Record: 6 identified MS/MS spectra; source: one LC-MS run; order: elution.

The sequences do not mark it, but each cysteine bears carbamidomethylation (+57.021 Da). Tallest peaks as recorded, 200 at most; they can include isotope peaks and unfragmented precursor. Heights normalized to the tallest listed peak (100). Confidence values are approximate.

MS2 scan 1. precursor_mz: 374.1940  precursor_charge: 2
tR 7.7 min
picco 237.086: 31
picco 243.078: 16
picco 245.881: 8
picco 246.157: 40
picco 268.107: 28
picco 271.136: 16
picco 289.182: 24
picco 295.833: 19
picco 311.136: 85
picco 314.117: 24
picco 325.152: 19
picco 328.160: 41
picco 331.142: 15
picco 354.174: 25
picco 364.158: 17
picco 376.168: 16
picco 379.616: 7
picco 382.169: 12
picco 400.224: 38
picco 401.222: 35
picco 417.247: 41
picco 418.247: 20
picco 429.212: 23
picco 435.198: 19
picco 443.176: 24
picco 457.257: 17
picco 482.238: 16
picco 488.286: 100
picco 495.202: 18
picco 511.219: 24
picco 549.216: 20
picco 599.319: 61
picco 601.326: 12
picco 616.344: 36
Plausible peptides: {"MQAQAAK": "98%"}
Bonds covered: 4 of 6
Precursor neutral mass: 746.373 Da
Interpreted peaks:
243.078  b2-NH3
289.182  y3
314.117  b3-NH3
328.160  QAQ internal
331.142  b3
400.224  y4-NH3
417.247  y4
418.247  y4 isotope
488.286  y5
599.319  y6-NH3
616.344  y6

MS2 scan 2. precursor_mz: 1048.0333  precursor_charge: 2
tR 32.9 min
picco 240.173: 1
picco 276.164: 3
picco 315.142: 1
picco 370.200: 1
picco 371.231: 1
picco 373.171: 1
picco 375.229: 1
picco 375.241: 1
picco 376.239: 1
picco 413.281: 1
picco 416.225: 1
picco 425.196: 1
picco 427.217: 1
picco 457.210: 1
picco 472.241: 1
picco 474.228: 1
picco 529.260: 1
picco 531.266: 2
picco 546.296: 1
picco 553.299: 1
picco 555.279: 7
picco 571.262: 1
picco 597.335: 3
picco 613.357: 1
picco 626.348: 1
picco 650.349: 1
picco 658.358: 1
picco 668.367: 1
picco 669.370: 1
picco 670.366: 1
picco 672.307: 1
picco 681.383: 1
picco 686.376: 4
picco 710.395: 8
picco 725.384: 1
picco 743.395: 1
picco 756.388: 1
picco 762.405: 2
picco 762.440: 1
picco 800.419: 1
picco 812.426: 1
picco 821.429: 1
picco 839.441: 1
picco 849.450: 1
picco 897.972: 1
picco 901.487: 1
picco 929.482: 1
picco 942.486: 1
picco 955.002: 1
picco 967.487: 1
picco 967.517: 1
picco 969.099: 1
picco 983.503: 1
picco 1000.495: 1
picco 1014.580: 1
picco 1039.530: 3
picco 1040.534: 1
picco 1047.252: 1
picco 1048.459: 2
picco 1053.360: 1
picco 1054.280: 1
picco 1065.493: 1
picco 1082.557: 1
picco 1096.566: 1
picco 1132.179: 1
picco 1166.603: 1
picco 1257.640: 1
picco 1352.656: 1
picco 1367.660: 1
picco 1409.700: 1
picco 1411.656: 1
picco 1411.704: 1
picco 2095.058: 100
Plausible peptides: {"VSDVATIGWAQQEPTHVTR": "90%"}
Bonds covered: 11 of 18
Precursor neutral mass: 2094.052 Da
Interpreted peaks:
276.164  y2
373.171  SDVA internal
375.241  y3
472.241  b5
555.279  b6-H2O
668.367  b7-H2O
686.376  b7
710.395  y6
725.384  b8-H2O
743.395  b8
812.426  y14(2+)
821.429  y7-H2O
839.441  y7
901.487  a9
929.482  b9
955.002  y17(2+)
967.487  y8
1000.495  b10
1039.530  prec-NH3(2+)
1166.603  y10
1352.656  y11
1367.660  b13-H2O
1409.700  y12
2095.058  prec

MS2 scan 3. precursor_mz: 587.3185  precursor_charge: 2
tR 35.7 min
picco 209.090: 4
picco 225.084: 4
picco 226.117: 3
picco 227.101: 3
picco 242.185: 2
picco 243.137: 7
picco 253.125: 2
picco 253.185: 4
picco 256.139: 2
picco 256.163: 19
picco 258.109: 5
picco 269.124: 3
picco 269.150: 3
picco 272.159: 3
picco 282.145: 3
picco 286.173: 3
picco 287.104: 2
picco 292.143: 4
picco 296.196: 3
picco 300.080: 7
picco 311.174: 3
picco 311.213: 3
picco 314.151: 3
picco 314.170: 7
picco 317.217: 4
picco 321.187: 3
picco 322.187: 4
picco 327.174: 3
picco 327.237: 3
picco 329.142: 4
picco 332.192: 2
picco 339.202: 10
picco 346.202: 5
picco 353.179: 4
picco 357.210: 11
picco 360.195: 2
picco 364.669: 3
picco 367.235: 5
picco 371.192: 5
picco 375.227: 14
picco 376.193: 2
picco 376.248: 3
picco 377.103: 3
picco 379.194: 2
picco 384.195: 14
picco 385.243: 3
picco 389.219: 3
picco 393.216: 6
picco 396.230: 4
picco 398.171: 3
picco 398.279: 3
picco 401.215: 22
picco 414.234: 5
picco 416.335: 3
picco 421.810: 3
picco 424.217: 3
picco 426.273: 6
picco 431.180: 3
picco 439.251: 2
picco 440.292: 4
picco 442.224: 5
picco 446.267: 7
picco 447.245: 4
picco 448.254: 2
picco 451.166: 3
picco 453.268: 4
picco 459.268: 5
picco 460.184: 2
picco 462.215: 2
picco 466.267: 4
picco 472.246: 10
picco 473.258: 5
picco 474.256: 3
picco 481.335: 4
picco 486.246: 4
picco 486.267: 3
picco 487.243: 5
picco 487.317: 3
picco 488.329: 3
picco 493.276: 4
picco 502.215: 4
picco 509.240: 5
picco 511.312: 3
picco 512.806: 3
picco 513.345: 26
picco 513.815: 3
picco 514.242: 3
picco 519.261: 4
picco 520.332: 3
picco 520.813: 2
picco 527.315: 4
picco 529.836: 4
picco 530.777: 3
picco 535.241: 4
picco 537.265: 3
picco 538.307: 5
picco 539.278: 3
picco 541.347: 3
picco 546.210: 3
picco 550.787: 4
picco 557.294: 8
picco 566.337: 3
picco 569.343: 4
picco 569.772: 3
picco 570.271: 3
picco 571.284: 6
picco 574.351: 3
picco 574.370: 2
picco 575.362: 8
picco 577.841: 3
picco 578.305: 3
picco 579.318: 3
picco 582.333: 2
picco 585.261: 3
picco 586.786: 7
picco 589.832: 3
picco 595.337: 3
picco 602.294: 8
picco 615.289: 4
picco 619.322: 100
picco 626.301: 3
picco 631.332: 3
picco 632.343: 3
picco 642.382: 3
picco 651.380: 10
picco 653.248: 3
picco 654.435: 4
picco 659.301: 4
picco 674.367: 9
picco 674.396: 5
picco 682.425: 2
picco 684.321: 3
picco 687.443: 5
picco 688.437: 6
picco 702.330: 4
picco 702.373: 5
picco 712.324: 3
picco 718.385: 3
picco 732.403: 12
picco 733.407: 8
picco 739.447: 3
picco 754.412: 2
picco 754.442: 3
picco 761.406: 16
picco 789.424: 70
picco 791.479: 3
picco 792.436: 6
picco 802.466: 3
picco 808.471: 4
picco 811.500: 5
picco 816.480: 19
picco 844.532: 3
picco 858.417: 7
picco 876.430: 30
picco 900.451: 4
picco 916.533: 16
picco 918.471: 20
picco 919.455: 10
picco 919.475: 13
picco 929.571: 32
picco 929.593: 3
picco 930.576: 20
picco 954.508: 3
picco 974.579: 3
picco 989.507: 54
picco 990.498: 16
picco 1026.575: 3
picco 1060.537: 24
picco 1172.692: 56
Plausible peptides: {"LAAEGLFAPER": "99%"}
Bonds covered: 8 of 10
Precursor neutral mass: 1172.622 Da
Interpreted peaks:
256.163  b3
258.109  AEG internal
329.142  AAEG internal
371.192  AEGL internal
384.195  y3-NH3
389.219  GLFA internal
401.215  y3
414.234  a5
424.217  b5-H2O
442.224  b5
472.246  y4
486.246  y9-H2O(2+)
530.777  y10(2+)
578.305  prec-H2O(2+)
602.294  y5-NH3
619.322  y5
702.373  b7
732.403  y6
733.407  y6 isotope
789.424  y7
900.451  y8-H2O
918.471  y8
919.475  y8 isotope
989.507  y9
1060.537  y10
Likely also present: DKLELSLGGIK (2+), giving y3 317.217, b3 357.210, y6 574.351, y7 687.443, y8 816.480, y9 929.571, b10 1026.575

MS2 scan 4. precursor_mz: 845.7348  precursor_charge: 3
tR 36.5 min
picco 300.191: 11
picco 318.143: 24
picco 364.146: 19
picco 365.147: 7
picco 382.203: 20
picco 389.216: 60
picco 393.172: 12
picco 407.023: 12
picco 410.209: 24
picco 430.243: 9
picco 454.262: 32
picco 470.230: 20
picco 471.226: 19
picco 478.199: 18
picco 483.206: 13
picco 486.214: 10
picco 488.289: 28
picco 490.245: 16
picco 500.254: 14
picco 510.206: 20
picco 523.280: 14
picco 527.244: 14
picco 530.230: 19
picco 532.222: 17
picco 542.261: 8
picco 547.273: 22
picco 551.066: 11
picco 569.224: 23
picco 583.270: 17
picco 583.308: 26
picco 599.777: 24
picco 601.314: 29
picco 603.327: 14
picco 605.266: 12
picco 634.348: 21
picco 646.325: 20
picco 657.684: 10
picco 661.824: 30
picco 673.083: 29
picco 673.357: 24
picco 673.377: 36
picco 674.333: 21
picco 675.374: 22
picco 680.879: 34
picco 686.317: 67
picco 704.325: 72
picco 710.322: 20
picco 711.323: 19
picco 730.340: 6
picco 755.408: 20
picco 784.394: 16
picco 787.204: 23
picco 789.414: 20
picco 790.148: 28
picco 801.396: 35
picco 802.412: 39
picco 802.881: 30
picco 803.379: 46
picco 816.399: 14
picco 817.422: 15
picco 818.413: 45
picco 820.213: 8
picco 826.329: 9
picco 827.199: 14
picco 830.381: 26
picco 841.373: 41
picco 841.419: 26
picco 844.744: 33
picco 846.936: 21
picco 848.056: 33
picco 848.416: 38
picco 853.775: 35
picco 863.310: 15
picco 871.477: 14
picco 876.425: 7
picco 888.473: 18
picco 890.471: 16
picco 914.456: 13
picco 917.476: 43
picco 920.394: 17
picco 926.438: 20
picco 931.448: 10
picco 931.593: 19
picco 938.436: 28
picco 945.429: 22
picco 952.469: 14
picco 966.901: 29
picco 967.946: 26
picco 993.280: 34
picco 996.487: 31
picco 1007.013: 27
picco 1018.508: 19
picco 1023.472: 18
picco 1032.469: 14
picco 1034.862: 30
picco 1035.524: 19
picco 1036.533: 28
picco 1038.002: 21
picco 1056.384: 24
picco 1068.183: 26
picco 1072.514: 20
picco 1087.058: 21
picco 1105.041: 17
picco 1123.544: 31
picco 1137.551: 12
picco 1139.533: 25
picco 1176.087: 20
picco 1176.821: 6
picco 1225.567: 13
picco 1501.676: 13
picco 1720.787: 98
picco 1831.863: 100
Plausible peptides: {"EFSPSGVIGGPPCQSFSQANVNQK": "90%"}
Bonds covered: 11 of 23
Precursor neutral mass: 2534.183 Da
Interpreted peaks:
364.146  b3
365.147  b3 isotope
389.216  y3
483.206  PPCQ internal
488.289  y4
530.230  b5-H2O
605.266  b6
673.357  y6
686.317  b7-H2O
704.325  b7
784.394  y7-NH3
789.414  a8
802.881  y14(2+)
803.379  y14(2+) isotope
817.422  b8
888.473  y8
931.448  b10
1018.508  y9-NH3
1035.524  y9
1038.002  y20(2+)
1831.863  y17

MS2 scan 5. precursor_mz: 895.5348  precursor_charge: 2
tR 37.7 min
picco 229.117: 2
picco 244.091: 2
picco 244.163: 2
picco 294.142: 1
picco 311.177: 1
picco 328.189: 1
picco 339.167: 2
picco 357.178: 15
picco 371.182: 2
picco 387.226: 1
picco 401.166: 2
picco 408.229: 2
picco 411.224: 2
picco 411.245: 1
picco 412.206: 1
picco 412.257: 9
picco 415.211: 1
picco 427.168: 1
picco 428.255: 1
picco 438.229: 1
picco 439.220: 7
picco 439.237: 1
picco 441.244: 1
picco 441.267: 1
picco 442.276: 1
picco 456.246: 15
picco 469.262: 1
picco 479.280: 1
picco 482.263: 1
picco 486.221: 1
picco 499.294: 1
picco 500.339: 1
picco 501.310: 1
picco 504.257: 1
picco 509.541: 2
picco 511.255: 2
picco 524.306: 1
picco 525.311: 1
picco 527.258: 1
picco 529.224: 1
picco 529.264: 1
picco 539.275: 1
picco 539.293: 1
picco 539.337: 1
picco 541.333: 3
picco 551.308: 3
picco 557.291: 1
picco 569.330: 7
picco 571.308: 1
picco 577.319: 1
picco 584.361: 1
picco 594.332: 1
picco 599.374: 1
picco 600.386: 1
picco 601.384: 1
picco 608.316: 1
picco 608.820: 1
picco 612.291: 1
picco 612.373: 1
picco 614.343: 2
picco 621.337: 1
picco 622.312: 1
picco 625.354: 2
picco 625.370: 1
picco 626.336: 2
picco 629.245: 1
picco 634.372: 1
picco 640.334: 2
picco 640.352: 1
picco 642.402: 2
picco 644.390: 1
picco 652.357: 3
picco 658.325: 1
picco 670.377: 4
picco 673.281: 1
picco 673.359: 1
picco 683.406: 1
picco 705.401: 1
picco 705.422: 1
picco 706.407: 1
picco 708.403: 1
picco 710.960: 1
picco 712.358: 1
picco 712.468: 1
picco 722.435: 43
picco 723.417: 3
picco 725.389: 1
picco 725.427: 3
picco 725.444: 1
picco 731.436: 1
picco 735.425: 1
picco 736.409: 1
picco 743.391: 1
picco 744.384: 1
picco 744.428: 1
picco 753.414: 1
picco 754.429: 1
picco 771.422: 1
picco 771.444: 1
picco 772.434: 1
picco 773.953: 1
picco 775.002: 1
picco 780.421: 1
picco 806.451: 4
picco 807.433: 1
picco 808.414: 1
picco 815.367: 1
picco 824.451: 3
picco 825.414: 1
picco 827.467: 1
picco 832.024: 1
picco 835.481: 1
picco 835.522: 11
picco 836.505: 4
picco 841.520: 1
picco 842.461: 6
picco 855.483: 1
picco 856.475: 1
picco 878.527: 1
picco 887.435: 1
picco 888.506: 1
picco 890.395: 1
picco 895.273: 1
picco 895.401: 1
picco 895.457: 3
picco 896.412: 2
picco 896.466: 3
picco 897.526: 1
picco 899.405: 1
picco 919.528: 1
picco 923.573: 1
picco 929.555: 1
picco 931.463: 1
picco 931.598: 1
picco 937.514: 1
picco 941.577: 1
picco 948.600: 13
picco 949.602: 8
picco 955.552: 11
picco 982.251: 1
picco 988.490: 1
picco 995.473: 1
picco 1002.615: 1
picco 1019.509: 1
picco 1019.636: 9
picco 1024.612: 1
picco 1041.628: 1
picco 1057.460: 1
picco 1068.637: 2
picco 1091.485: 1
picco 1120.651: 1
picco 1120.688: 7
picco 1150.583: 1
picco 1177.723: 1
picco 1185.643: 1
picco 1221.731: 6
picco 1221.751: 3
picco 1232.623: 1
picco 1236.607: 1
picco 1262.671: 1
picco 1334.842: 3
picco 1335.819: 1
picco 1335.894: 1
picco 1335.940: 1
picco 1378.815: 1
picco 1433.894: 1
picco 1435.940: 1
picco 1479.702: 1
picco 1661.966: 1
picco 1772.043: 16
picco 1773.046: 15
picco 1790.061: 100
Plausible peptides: {"QDIVITTALIPGRPAPK": "99%"}
Bonds covered: 12 of 16
Precursor neutral mass: 1789.055 Da
Interpreted peaks:
229.117  DI internal
244.091  b2
244.163  y2
328.189  DIV internal
339.167  b3-H2O
357.178  b3
387.226  ITTA internal
412.257  y4
438.229  b4-H2O
439.220  b4-NH3
456.246  b4
541.333  a5
569.330  b5
625.370  y6
652.357  b6-H2O
670.377  b6
705.401  y7-NH3
706.407  y7-NH3 isotope
722.435  y7
753.414  b7-H2O
771.422  b7
773.953  b15(2+)
824.451  b8-H2O
835.522  y8
842.461  b8
948.600  y9
949.602  y9 isotope
955.552  b9
1002.615  y10-NH3
1019.636  y10
1068.637  b10
1120.688  y11
1221.731  y12
1378.815  b13
1433.894  y14
1790.061  prec

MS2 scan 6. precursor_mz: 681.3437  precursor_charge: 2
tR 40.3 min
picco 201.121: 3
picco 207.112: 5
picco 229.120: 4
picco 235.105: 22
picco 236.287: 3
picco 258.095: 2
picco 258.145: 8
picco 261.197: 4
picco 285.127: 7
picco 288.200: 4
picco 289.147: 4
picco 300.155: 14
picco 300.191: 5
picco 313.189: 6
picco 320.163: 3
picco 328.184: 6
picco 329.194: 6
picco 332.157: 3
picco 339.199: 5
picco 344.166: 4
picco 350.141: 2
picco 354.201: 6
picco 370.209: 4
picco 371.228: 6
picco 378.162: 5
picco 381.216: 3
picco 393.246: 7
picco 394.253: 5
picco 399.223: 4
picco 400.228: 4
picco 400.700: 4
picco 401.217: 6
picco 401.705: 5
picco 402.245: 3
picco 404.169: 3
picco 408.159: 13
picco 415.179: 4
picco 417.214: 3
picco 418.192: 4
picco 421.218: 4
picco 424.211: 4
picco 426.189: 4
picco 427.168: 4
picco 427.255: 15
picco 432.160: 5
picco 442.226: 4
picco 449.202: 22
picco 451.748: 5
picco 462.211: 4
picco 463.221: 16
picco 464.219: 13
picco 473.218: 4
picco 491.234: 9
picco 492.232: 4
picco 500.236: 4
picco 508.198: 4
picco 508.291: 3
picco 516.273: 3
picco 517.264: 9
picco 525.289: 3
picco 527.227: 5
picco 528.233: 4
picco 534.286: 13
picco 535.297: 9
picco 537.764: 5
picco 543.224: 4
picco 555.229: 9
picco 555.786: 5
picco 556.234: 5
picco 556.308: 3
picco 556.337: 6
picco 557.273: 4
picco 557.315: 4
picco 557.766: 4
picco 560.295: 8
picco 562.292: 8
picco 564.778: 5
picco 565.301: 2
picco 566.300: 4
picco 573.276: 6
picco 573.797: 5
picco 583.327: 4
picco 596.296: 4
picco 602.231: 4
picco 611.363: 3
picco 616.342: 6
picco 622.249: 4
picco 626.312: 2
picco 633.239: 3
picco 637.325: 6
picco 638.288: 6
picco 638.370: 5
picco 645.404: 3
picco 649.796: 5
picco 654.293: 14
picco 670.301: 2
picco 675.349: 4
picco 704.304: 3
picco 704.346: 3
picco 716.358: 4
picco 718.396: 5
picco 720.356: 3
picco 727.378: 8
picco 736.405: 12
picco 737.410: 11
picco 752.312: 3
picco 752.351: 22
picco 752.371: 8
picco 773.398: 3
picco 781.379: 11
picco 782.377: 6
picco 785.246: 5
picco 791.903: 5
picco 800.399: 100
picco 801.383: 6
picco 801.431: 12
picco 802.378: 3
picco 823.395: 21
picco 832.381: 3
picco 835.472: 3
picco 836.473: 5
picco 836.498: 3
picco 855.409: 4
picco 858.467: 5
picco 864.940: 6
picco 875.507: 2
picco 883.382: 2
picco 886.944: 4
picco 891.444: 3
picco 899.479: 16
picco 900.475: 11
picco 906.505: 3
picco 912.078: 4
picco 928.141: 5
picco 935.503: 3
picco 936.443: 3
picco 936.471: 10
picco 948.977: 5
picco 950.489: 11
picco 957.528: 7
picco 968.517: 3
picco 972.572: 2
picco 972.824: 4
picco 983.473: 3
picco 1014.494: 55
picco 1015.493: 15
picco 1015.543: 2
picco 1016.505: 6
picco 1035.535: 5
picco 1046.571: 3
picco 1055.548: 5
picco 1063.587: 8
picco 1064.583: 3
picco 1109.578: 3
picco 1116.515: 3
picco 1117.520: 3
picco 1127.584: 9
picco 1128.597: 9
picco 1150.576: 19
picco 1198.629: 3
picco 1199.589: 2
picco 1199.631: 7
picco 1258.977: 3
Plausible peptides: {"YALDVPM[Oxidation]YFVK": "99%"}
Bonds covered: 8 of 10
Precursor neutral mass: 1360.673 Da
Interpreted peaks:
207.112  a2
235.105  b2
300.155  ALD internal
393.246  y3
399.223  ALDV internal
400.700  y6(2+)
408.159  PM[Oxidation]Y internal
463.221  b4
555.229  PM[Oxidation]YF internal
555.786  y9-NH3(2+)
556.234  PM[Oxidation]YF internal isotope
556.308  y4
562.292  b5
654.293  PM[Oxidation]YFV internal
736.405  y6-CH4SO
737.410  y6-CH4SO isotope
800.399  y6
835.472  y7-CH4SO
899.479  y7
900.475  y7 isotope
1014.494  y8
1015.493  y8 isotope
1063.587  y9-CH4SO
1064.583  y9-CH4SO isotope
1109.578  y9-H2O
1116.515  b9
1117.520  b9 isotope
1127.584  y9
1128.597  y9 isotope
1198.629  y10
Likely also present: VLDVLADEGYIR (2+), giving b3 328.184, b4 427.255, y4 508.291, y5 637.325, y6 752.351, y7 823.395, y8 936.471, y10 1150.576

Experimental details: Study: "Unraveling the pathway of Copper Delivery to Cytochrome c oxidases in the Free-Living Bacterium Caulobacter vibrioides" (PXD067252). The sample originates from Caulobacter vibrioides NA1000. Conditions of this sample: strain: NA1000; material: whole cells. Proteolysis: trypsin. These spectra were measured on timsTOF Pro.